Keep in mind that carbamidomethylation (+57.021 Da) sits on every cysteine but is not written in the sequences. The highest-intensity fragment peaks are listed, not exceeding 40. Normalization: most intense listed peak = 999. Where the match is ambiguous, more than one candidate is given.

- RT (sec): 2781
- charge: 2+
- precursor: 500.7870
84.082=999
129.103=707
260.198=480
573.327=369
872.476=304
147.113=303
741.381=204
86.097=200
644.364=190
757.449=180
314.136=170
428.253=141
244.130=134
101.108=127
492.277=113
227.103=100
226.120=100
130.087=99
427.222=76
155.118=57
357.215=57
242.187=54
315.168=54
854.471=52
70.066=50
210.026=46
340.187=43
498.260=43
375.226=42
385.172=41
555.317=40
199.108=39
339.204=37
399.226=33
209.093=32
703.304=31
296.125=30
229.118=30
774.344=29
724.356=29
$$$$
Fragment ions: {"147.113": "y1+", "260.198": "y2+", "375.226": "y3+", "573.327": "y5+", "644.364": "y6+", "757.449": "y7+", "872.476": "y8+", "244.130": "b2+", "357.215": "b3+", "428.253": "b4+", "741.381": "b7+", "854.471": "b8+", "129.103": "y1-H2O+", "130.087": "y1-NH3+", "242.187": "y2-H2O+", "555.317": "y5-H2O+", "226.120": "b2-H2O+", "227.103": "b2-NH3+", "339.204": "b3-H2O+", "340.187": "b3-NH3+", "724.356": "b7-NH3+", "101.108": "a1+", "492.277": "prec-NH3++", "199.108": "internal-PT", "229.118": "internal-DL", "296.125": "internal-PTD-H2O", "314.136": "internal-PTD", "385.172": "internal-APTD", "427.222": "internal-PTDL", "70.066": "imm P", "84.082": "imm K-NH3", "86.097": "imm L/I"}
Possible sequences:
#1 KDLAPTDLK [very strong]
PTMs: none
Molecular formula: C44H77N11O15
Mass error: -0.6 ppm
Cleavages seen: 7 of 8
Precursor neutral mass: 999.559 Da
Order not fixed by the main ion series: P5-T6

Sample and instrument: Proteins were proteolysed with trypsin. Instrument of acquisition: Q Exactive.